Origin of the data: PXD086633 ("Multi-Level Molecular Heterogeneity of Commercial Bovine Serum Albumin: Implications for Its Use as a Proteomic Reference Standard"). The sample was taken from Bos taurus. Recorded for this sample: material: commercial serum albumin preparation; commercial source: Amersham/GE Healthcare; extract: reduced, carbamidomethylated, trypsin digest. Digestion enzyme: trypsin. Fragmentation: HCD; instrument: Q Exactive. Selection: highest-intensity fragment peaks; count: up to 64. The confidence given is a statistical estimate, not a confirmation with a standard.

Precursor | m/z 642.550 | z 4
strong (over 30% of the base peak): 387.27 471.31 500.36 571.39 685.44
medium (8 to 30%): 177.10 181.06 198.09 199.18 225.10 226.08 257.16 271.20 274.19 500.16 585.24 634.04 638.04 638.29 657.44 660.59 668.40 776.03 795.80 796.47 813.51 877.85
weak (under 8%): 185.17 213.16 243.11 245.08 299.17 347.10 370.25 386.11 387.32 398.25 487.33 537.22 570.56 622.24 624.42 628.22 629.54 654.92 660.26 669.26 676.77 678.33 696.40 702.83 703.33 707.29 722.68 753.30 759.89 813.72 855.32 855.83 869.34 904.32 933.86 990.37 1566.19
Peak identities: 274.19 = y2 +VR, 387.27 = y3 +I, 500.36 = y4 +L, 571.39 = y5 +A, 685.44 = y6 +N, 813.51 = y7 +Q, 702.83 = y12(2+), 813.72 = y20(3+), 243.11 = b2 +QN, 877.85 = b14(2+), 257.16 = y2-17, 370.25 = y3-17, 668.40 = y6-17, 796.47 = y7-17, 225.10 = b2-18, 226.08 = b2-17, 386.11 = b3-17, 500.16 = b4-18, 628.22 = b5-18, 904.32 = b7-18, 795.80 = b13-17(2+), 869.34 = b14-17(2+), 990.37 = b16-17(2+), 638.04 = precursor-18(4+), 638.29 = precursor-17(4+), 185.17 = internal IV-28, 213.16 = internal IV, 299.17 = internal NAL, 703.33 = y12(2+)+i
Best hit: QNC(cam)DQFEKLGEYGFQNALIVR with a calcium ion in place of two protons (+37.947 Da) (unlocalised) 40%